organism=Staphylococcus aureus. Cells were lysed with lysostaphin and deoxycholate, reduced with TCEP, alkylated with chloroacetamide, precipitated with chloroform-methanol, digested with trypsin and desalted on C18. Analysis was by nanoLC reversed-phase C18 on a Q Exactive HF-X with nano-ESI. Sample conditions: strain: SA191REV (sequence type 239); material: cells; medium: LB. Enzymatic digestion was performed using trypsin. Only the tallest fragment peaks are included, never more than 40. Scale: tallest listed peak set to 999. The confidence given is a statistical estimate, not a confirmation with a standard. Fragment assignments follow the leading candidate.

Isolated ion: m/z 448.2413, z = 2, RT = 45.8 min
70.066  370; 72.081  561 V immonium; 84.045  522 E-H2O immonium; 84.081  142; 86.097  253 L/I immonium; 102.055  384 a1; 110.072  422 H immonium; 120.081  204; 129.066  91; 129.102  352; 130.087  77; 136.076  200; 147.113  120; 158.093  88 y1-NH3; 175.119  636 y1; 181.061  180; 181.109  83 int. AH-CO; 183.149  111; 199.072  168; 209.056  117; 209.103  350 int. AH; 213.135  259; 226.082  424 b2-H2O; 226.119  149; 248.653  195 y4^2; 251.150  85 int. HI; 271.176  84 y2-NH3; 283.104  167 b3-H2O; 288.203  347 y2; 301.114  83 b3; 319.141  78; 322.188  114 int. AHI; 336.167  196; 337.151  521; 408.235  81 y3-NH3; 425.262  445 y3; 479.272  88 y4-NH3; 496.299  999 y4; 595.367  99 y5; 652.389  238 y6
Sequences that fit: {"ENGVAHIR": "99%"}
Molecular formula: C37H62N14O12
Precursor error: +1.0 ppm
Bond coverage: 6 of 7
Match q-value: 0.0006
Protein match: Small ribosomal subunit protein uS11 (rpsK, P66356)
Protein positions: 17-24
Precursor neutral mass: 894.468 Da
Termini: one end was not made by the enzyme
Residues the ladder does not order: E1-N2